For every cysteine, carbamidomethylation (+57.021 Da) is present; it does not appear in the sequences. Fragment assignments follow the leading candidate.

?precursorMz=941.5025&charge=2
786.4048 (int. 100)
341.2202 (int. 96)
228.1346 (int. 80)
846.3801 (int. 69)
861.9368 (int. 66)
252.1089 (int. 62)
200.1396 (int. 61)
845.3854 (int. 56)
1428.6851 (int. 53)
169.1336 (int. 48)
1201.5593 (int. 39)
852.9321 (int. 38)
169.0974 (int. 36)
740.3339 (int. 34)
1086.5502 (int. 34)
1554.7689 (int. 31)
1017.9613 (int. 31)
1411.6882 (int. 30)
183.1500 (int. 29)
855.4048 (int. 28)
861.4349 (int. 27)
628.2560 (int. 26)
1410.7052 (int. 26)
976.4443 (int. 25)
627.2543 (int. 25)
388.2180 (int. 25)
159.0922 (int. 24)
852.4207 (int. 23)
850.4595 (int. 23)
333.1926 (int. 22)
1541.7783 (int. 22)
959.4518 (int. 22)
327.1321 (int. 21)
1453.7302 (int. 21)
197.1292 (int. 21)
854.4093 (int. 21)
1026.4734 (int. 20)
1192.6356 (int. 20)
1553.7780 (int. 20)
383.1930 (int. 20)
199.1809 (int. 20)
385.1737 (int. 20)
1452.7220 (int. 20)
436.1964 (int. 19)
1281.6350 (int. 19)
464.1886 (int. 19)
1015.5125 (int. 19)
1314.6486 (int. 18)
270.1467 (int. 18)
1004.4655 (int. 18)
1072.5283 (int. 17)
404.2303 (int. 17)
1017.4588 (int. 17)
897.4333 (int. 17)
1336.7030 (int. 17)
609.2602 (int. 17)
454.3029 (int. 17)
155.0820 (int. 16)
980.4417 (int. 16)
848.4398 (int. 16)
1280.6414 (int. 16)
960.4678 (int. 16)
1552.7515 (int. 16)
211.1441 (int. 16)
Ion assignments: 786.4048 y7; 1015.5125 y9; 1086.5502 y10; 1201.5593 y11; 1314.6486 y12; 1428.6851 y13; 1541.7783 y14; 228.1346 b2; 341.2202 b3; 454.3029 b4; 897.4333 y8-NH3; 1410.7052 y13-H2O; 1411.6882 y13-NH3; 850.4595 b8-NH3; 200.1396 a2
Putative peptide: NLLINLDATQPANDLEK (99%)
Modifications: none
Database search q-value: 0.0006
Stretches of unproven order: N1-L2, T9-Q10, P11-K17

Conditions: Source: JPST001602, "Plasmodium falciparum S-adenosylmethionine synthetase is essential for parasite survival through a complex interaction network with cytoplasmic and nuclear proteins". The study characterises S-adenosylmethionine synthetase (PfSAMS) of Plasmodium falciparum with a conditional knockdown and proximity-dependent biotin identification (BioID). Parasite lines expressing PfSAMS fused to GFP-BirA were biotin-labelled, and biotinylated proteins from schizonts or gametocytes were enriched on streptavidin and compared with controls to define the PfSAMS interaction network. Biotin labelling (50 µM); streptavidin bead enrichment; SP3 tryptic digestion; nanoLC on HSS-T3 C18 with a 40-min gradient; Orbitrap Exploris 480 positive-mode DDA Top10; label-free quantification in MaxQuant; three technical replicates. Sample conditions: organism: Plasmodium falciparum; strain: NF54; extract: streptavidin pull-down of biotinylated proteins; method: nanoLC-MS/MS Orbitrap Exploris 480 DDA positive mode. Proteolytic enzyme: trypsin. MS/MS fragmentation: HCD.